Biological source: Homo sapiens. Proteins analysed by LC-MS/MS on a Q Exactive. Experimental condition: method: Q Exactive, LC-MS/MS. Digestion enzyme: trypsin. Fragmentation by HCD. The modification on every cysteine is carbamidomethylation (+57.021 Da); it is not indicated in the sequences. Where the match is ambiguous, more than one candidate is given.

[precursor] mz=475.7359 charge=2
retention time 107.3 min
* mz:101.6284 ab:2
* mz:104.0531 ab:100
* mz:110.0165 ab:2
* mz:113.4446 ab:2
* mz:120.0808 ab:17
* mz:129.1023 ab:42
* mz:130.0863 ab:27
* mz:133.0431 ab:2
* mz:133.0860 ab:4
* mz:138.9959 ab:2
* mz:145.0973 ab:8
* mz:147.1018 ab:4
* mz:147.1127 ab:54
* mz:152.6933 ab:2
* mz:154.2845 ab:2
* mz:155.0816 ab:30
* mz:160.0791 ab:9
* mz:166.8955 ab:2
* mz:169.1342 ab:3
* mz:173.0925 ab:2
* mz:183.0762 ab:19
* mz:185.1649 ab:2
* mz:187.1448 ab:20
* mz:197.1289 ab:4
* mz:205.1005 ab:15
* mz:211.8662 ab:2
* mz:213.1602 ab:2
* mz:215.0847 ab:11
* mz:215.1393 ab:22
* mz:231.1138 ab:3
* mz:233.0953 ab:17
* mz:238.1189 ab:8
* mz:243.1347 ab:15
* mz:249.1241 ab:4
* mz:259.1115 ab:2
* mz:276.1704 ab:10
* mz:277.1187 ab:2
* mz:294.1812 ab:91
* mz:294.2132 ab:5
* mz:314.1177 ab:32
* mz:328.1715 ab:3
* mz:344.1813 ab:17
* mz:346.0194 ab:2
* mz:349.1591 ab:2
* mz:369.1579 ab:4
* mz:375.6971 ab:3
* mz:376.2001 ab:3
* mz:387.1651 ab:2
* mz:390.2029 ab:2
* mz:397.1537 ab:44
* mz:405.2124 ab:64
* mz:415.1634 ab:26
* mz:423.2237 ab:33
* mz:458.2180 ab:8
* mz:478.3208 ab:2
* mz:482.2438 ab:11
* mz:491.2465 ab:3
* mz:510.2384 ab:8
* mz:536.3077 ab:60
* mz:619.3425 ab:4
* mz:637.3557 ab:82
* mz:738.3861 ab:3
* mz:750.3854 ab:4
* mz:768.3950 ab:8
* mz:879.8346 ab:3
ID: [Gln->pyro-Glu]-QAMTLEFK (prob. 99%)
Modifications: cyclisation to pyroglutamate on the N-terminus
Precursor mass error: -0.7 ppm
Observed mass: 949.457 Da
Order not shown by the fragments: Q1-A2
Peak annotations: y1 (147.1127), y2 (294.1812), y3 (423.2237), y4 (536.3077), y5 (637.3557), y6 (768.3950), b2 (183.0762), b3 (314.1177), b4 (415.1634), y1-H2O (129.1023), y1-NH3 (130.0863), y2-H2O (276.1704), y3-H2O (405.2124), y5-H2O (619.3425), y6-H2O (750.3854), y6-H2O^2 (375.6971), b4-H2O (397.1537), b5-H2O (510.2384), a2 (155.0816), int. TL-CO (187.1448), int. TL-H2O (197.1289), int. MT-CO (205.1005), int. MT-H2O (215.0847), int. TL (215.1393), int. MT (233.0953), int. LE (243.1347), int. EF-CO (249.1241), int. EF (277.1187), int. TLE (344.1813), int. LEF (390.2029), int. TLEF (491.2465), M immonium (104.0531), F immonium (120.0808)